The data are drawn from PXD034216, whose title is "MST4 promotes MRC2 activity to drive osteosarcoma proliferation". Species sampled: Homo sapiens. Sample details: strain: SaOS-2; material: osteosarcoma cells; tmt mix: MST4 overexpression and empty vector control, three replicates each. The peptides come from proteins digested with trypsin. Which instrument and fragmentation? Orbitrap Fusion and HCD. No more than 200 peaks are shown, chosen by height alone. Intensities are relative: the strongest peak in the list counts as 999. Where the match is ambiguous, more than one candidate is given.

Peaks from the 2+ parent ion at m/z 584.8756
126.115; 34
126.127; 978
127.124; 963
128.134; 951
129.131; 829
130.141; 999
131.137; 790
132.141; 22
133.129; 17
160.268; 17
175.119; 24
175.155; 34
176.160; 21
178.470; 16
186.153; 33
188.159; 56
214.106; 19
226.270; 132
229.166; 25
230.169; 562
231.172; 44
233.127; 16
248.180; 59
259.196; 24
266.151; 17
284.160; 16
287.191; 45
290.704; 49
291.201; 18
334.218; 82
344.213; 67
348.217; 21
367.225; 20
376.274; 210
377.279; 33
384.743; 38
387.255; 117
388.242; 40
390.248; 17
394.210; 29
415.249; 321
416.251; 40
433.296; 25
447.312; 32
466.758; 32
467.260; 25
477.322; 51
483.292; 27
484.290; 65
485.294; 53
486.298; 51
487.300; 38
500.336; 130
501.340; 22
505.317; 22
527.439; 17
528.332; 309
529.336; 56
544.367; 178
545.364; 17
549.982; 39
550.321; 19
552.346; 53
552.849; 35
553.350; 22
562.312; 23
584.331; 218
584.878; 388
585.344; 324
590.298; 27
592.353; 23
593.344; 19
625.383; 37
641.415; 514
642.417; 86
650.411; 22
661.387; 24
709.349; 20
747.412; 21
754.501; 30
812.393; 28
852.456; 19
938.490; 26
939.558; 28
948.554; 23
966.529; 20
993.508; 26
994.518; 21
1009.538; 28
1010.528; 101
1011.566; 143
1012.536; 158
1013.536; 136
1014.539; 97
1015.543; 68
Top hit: [TMT6plex]-GGALPPAK[TMT6plex]
Estimated confidence: firm
Chemical formula: C48[13C]8H95N11[15N]2O13; Intensity explained: 74%; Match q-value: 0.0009; From protein: Treacle protein (TCOF1, Q13428); Residues: 254-261; Protein's organism: Homo sapiens
Fragment assignments:
mz,ion
126.115,reporter ion
126.127,reporter ion
127.124,reporter ion
128.134,reporter ion
129.131,reporter ion
130.141,reporter ion
131.137,reporter ion
132.141,reporter ion iso1
230.169,cleaved tag
231.172,cleaved tag iso1
259.196,a1
266.151,internal PPA
287.191,b1
344.213,b2
376.274,y1
377.279,y1 iso1
387.255,a3
415.249,b3
416.251,b3 iso1
447.312,y2
500.336,a4
501.340,a4 iso1
528.332,b4
529.336,b4 iso1
544.367,y3
584.878,precursor^2
625.383,b5
641.415,y4
642.417,y4 iso1
754.501,y5